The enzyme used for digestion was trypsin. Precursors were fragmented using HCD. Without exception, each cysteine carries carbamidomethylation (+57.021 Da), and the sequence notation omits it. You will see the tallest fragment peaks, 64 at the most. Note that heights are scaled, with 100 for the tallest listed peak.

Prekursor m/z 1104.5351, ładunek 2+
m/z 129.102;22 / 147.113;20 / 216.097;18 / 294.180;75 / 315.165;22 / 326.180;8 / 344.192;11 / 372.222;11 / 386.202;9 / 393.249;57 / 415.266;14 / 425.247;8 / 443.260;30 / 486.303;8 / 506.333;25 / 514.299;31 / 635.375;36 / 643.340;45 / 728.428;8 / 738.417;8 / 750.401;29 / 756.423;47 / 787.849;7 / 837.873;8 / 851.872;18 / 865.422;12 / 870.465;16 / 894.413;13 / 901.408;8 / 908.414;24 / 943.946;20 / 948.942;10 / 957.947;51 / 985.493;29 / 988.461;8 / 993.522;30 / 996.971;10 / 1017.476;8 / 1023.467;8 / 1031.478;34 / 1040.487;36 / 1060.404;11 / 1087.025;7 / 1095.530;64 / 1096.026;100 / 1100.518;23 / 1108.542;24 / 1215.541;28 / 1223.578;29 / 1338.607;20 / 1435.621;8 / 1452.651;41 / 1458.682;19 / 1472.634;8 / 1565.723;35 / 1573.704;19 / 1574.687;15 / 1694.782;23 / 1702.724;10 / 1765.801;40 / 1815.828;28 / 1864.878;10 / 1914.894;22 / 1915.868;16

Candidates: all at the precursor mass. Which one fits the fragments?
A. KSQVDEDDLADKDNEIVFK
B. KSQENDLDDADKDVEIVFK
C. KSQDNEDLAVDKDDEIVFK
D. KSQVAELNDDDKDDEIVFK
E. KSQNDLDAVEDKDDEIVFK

D. In terms of matched b and y ions, the counts are 19 for A, 17 for B, 24 for C, 35 for D and 24 for E.

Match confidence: very high, 99%
Interpreted peaks:
y1 +K 147.11
y2 +F 294.18
y3 +V 393.25
y4 +I 506.33
y5 +E 635.38
y6 +D 750.40
y7 +D 865.42
y8 +K 993.52
y9 +D 1108.54
y10 +D 1223.58
y11 +D 1338.61
y12 +N 1452.65
y13 +L 1565.72
y14 +E 1694.78
y15 +A 1765.80
y16 +V 1864.88
y17^2 +Q 996.97
y18^2 +S 1040.49
b3 +KSQ 344.19
b4 +V 443.26
b5 +A 514.30
b6 +E 643.34
b7 +L 756.42
b8 +N 870.47
b9 +D 985.49
b10 +D 1100.52
b11 +D 1215.54
b14 +KDD 1573.70
b15 +E 1702.72
b15^2 851.87
b16 +I 1815.83
b16^2 908.41
b17 +V 1914.89
b17^2 957.95
b18^2 +F 1031.48
y1-H2O 129.10
y12-NH3 1435.62
y17-NH3^2 988.46
b3-H2O 326.18
b4-H2O 425.25
b7-H2O 738.42
b17-H2O^2 948.94
a4 415.27
a5 486.30
a7 728.43
precursor-H2O^2 1095.53
precursor-NH3^2 1096.03
SQ internal 216.10
SQV internal 315.17
SQVA internal 386.20